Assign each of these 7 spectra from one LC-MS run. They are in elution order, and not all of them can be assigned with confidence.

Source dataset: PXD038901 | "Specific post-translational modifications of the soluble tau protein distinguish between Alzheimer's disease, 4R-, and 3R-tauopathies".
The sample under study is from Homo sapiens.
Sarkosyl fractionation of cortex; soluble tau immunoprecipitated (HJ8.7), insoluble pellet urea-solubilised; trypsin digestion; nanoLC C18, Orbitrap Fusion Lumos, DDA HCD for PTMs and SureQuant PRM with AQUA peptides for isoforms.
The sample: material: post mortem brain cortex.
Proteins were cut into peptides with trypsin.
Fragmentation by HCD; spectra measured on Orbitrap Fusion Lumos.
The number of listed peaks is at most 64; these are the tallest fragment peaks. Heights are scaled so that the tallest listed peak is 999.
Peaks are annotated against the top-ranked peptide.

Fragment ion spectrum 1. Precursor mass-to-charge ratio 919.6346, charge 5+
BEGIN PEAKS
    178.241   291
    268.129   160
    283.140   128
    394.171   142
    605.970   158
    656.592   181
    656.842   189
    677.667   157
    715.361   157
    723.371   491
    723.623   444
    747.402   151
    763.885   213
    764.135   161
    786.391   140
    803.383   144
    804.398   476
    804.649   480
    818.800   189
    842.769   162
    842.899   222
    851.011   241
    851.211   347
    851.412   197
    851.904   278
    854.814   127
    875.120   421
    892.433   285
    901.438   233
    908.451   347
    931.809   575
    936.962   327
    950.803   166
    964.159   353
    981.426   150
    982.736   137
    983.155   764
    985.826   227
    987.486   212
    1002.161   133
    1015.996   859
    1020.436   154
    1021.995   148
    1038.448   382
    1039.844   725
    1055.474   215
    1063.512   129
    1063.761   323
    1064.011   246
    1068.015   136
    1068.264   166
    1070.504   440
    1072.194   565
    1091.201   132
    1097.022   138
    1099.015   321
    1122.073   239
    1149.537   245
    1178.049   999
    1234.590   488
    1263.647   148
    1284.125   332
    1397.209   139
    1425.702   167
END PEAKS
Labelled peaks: -
Candidate: no reliable match
Measured neutral mass: 4593.137 Da

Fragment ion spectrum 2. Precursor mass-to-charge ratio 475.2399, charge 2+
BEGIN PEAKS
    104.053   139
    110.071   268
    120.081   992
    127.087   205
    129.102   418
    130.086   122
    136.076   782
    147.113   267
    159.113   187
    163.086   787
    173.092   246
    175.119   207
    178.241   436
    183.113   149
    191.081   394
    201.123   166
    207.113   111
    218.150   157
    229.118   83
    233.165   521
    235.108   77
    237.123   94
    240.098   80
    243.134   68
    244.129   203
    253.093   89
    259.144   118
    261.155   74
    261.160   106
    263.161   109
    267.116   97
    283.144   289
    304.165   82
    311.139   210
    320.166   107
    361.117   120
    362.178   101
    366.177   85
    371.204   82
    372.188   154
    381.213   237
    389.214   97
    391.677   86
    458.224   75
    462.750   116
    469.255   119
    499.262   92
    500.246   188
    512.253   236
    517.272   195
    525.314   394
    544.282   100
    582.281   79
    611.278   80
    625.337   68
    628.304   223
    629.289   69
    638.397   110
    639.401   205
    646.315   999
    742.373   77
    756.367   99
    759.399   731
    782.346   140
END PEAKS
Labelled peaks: -
Candidate: none found
Measured neutral mass: 948.465 Da

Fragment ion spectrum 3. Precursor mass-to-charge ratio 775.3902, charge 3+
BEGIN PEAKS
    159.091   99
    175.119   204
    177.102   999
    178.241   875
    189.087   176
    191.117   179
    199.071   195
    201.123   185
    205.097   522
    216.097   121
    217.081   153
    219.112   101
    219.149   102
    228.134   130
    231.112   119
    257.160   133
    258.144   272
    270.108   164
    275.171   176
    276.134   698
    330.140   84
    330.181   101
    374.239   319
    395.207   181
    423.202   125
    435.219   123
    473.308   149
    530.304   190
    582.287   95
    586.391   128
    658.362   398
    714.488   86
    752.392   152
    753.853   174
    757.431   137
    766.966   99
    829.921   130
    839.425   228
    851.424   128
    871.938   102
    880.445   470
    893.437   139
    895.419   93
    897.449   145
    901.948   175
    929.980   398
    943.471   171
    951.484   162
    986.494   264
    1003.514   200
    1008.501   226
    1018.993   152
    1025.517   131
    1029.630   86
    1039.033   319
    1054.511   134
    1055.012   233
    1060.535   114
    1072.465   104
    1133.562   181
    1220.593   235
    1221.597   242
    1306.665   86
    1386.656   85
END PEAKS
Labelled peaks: -
Candidate: unknown
Measured neutral mass: 2323.149 Da

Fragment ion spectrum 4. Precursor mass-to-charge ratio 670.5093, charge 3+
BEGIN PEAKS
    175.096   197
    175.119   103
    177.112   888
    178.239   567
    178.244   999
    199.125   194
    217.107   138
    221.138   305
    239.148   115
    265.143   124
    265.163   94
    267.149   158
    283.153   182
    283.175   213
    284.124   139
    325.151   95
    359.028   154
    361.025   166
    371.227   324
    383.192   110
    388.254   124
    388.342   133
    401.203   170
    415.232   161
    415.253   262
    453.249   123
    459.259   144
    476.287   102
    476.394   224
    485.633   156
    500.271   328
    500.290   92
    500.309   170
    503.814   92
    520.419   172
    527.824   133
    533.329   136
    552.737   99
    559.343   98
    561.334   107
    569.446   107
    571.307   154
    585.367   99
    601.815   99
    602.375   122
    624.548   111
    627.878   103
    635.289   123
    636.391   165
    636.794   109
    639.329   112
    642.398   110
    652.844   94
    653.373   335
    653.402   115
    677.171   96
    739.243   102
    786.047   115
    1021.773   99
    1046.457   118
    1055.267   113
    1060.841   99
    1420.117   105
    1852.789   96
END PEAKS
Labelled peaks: -
Candidate: no confident match
Measured neutral mass: 2008.506 Da

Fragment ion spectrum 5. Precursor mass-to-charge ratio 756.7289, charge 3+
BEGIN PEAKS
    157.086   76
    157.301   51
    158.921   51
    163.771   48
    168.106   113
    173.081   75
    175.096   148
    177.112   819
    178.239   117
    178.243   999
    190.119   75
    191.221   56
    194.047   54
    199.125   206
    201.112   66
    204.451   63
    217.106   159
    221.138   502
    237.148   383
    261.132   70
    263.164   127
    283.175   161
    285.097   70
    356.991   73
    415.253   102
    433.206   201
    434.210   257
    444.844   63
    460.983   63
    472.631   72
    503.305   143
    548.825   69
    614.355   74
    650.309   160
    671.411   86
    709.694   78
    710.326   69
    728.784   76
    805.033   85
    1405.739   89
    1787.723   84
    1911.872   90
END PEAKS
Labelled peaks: -
Candidate: not identified
Measured neutral mass: 2267.165 Da

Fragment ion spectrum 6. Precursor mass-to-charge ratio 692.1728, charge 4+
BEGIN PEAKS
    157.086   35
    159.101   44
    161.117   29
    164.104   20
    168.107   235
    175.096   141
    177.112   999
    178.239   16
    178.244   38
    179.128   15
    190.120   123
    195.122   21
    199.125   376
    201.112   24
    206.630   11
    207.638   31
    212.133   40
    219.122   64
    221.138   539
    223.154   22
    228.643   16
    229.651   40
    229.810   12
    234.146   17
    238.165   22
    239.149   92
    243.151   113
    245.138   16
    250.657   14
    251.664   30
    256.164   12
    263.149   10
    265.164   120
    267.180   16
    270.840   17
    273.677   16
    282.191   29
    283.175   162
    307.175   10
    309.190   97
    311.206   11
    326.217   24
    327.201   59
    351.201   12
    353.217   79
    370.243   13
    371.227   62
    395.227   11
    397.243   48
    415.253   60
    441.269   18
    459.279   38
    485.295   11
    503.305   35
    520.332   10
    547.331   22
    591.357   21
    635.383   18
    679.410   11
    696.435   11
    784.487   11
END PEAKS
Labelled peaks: -
Candidate: unassigned
Measured neutral mass: 2764.662 Da

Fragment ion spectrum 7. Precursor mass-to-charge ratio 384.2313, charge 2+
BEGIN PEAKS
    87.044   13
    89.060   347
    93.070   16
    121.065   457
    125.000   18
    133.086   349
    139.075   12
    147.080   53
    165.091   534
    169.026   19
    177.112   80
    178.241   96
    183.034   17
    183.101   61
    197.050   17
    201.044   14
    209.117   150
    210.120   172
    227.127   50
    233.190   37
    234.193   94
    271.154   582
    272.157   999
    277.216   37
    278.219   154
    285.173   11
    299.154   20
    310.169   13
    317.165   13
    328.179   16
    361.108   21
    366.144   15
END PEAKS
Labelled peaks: -
Candidate: unidentified
Measured neutral mass: 766.448 Da